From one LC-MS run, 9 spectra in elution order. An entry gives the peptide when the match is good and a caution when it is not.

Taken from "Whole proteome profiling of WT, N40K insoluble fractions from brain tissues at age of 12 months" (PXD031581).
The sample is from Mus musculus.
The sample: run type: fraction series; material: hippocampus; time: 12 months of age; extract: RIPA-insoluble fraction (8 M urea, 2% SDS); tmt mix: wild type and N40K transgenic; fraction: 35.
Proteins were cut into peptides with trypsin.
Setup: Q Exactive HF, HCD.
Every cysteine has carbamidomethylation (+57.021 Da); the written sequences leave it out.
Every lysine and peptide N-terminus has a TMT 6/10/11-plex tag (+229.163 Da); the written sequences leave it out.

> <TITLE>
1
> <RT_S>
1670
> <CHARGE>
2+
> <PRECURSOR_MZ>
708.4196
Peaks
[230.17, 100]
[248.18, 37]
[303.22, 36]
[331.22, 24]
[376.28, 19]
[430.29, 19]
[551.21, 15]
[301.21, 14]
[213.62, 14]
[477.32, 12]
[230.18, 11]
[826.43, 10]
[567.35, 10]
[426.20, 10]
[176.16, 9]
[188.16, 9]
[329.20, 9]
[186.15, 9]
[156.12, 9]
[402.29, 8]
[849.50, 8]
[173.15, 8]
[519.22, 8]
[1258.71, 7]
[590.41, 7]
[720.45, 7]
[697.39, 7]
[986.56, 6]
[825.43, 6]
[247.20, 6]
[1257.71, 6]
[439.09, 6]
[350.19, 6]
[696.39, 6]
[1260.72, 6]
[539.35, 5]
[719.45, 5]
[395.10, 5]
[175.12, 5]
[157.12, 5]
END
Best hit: TVHEELTK selected as M+1
Conf.: confident
Source protein: Dedicator of cytokinesis protein 9 (Dock9, Q8BIK4) | Protein positions: 940-947 | Protein's organism: Mus musculus
Ion assignments:
230.17 intact tag
303.22 a1+
331.22 b1+
376.28 y1+
402.29 a2+
430.29 b2+
477.32 y2+
539.35 a3+
567.35 b3+
590.41 y3+
696.39 b4+
697.39 b4+ 13C
719.45 y4+
720.45 y4+ 13C
825.43 b5+
826.43 b5+ 13C

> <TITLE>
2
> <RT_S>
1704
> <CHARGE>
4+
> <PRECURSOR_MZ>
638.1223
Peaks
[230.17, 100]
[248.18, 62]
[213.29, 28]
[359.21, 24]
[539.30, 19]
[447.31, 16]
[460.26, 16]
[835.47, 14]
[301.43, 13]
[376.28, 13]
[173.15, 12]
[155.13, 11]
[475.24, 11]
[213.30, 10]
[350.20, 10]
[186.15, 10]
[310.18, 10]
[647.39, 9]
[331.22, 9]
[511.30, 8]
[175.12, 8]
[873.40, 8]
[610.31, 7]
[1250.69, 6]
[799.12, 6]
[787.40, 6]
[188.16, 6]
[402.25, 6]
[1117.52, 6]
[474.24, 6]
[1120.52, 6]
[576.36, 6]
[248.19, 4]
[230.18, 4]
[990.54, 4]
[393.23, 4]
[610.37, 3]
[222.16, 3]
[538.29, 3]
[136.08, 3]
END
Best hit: ETPTEKPKDSTAEAK selected as M+1
Conf.: confident
Source protein: Neurofilament heavy polypeptide (Nefh, P19246) | Protein positions: 938-952 | Protein's organism: Mus musculus
Ion assignments:
230.17 intact tag
331.22 a1+
359.21 b1+
376.28 y1+
447.31 y2+
460.26 b2+
539.30 b3-H2O+
576.36 y3+
647.39 y4+
787.40 b5+
835.47 y6+

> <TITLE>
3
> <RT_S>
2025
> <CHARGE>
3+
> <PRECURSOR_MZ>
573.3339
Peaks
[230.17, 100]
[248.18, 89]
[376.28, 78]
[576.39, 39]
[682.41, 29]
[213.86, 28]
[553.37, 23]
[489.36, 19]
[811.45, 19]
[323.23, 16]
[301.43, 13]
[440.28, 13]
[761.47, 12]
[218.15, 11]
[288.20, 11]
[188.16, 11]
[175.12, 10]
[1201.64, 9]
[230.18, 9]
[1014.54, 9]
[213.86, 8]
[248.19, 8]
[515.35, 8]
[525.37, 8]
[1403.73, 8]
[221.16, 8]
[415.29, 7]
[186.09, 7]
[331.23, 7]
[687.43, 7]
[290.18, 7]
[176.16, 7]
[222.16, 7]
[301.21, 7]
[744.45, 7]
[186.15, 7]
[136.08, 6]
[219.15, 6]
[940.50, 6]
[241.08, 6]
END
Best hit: ARLEEEGQSLK
Conf.: confident
Source protein: Glial fibrillary acidic protein (Gfap, P03995) | Protein positions: 326-336 | Protein's organism: Mus musculus | Termini: one end was not made by the enzyme
Ion assignments:
230.17 intact tag
301.21 b1+
376.28 y1+
440.28 b2-NH3+
489.36 y2+
553.37 b3-NH3+
576.39 y3+
682.41 b4-NH3+
687.43 y4-NH3+
744.45 y5-NH3+
761.47 y5+
811.45 b5-NH3+
940.50 b6-NH3+
1014.54 b7+

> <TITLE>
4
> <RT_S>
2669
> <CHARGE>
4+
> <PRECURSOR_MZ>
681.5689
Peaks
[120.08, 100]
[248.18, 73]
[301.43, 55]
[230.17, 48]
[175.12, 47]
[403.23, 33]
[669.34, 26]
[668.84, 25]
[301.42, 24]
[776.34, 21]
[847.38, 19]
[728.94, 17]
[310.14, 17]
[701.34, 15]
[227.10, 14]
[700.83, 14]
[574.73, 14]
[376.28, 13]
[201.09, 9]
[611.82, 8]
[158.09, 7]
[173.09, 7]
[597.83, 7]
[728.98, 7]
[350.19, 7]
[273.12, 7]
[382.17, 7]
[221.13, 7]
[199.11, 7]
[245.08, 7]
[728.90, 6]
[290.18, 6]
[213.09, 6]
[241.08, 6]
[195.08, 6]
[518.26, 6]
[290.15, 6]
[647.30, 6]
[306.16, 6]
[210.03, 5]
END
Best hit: RHLANM[Oxidation]MGEDPETFAEEDIDR selected as M+2
Conf.: tentative
Alternative assignments: RHLANMM[Oxidation]GEDPETFAEEDIDR selected as M+2 - tentative
Source protein: Small ribosomal subunit protein uS9m (Mrps9, Q9D7N3) | Protein positions: 86-106 | Protein's organism: Mus musculus
Ion assignments, taking the likeliest candidate:
120.08 imm(F)
158.09 y1-NH3+
175.12 y1+
230.17 intact tag
273.12 y2-NH3+
290.15 y2+
403.23 y3+
518.26 y4+
647.30 y5+
700.83 b10++
701.34 b10++ 13C
776.34 y6+
847.38 y7+

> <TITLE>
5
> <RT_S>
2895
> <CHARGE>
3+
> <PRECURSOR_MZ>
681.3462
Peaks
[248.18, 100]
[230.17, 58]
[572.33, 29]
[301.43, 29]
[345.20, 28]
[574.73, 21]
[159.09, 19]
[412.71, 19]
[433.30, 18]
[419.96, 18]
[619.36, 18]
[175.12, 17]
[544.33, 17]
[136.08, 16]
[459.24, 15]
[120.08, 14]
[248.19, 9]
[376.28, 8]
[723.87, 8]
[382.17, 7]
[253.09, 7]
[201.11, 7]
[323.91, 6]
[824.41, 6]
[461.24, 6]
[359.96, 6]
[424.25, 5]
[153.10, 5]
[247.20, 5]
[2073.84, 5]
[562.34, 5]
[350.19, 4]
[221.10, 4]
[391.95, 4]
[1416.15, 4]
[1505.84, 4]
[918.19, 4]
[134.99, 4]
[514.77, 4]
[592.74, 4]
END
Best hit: N[Deamidated]NLHDPMAGGWGEGK
Conf.: confident
Source protein: Amyloid beta precursor protein binding family B member 1 (Apbb1, Q9QXJ1) | Protein positions: 406-420 | Protein's organism: Mus musculus
Ion assignments:
159.09 imm(W)
230.17 intact tag
345.20 b1+
376.28 y1+
412.71 b5++
433.30 y2+
459.24 b2+
461.24 b6++
544.33 a3+
562.34 y3+
572.33 b3+
619.36 y4+
824.41 b5+

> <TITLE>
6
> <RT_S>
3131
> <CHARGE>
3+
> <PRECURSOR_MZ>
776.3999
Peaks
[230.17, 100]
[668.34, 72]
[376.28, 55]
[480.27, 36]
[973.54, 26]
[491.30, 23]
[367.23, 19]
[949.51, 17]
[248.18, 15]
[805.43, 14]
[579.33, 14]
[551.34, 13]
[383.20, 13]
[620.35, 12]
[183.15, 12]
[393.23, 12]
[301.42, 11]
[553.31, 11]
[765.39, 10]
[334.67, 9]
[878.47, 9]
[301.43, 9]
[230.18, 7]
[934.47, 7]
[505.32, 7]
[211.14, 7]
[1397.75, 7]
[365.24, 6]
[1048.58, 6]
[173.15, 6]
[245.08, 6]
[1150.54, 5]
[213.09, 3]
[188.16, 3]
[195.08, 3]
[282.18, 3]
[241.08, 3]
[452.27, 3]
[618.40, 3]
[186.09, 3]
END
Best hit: HWDPLAVQTDEGQEDK selected as M+1
Conf.: confident
Source protein: Breast cancer anti-estrogen resistance protein 3 homolog (Bcar3, Q9QZK2) | Protein positions: 481-496 | Protein's organism: Mus musculus
Ion assignments:
183.15 int PL-CO
186.09 int GQ
211.14 int PL
213.09 int DP
230.17 intact tag
245.08 int DE
282.18 int PLA
334.67 b3++
367.23 b1+
376.28 y1+
383.20 b4++
491.30 y2+
553.31 b2+
620.35 y3+
668.34 b3+
765.39 b4+
805.43 y5+
878.47 b5+
934.47 y6+
949.51 b6+
1048.58 b7+
1150.54 y8+

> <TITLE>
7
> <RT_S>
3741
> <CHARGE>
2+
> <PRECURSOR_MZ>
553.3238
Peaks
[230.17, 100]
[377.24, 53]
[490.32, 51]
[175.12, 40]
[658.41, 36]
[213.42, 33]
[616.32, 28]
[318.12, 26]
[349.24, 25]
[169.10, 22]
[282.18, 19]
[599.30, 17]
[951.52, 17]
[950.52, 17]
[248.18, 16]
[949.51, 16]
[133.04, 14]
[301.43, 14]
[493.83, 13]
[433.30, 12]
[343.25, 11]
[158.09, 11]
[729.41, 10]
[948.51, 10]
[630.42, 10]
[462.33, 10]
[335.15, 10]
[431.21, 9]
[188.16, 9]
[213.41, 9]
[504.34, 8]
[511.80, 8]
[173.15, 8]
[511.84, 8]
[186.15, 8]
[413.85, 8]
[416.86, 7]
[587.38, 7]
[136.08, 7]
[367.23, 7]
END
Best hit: FLPALCR
Conf.: confident
Source protein: Large ribosomal subunit protein eL8 (Rpl7a, P12970) | Protein positions: 169-175 | Protein's organism: Mus musculus | Termini: one end was not made by the enzyme
Ion assignments:
133.04 imm(C(cam))
158.09 y1-NH3+
169.10 int PA
175.12 y1+
230.17 intact tag
282.18 int LPA
318.12 y2-NH3+
335.15 y2+
349.24 a1+
377.24 b1+
431.21 y3-NH3+
462.33 a2+
490.32 b2+
587.38 b3+
599.30 y5-NH3+
616.32 y5+
630.42 a4+
658.41 b4+
729.41 y6+

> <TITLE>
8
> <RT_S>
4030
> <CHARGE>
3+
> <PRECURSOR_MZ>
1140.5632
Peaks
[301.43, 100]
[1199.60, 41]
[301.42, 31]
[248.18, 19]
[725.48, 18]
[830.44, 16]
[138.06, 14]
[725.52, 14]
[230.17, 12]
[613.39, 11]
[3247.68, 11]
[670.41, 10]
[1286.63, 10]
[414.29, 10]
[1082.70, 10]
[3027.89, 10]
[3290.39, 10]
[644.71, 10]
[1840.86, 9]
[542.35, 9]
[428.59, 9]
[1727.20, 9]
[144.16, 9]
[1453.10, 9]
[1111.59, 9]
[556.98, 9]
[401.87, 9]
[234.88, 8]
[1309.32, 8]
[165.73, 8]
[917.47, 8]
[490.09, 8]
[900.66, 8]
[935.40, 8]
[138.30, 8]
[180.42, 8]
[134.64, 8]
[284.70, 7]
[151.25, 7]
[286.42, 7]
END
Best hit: AIQAGCSQEEDSVSLQSLSPPPSTGSLSNSR selected as M+1
Conf.: fairly confident
Source protein: Disks large-associated protein 4 (Dlgap4, B1AZP2) | Protein positions: 516-546 | Protein's organism: Mus musculus
Ion assignments:
230.17 intact tag
414.29 b2+
542.35 b3+
613.39 b4+
670.41 b5+
830.44 b6+
917.47 b7+
1199.60 y12+
1286.63 y13+

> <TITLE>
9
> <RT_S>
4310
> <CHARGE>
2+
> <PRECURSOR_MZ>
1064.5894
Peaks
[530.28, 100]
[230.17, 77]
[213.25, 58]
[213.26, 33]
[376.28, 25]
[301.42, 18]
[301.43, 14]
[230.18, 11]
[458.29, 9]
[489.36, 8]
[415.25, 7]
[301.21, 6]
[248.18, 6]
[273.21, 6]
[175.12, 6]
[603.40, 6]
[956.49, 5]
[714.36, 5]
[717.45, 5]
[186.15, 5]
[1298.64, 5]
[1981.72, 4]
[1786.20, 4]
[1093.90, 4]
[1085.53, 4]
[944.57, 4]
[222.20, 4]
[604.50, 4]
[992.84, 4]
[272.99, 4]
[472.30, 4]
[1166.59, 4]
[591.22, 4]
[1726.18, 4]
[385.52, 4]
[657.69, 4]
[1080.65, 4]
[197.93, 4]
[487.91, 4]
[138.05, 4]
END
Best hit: ANDPSLQ[Deamidated]EVNLNNIK
Conf.: confident
Source protein: Tropomodulin-2 (Tmod2, Q9JKK7) | Protein positions: 194-208 | Protein's organism: Mus musculus
Ion assignments:
230.17 intact tag
273.21 a1+
301.21 b1+
376.28 y1+
415.25 b2+
489.36 y2+
530.28 b3+
603.40 y3+
714.36 b5+
717.45 y4+
944.57 y6+
956.49 b7+
1085.53 b8+
1166.59 b9-H2O+
1298.64 b10+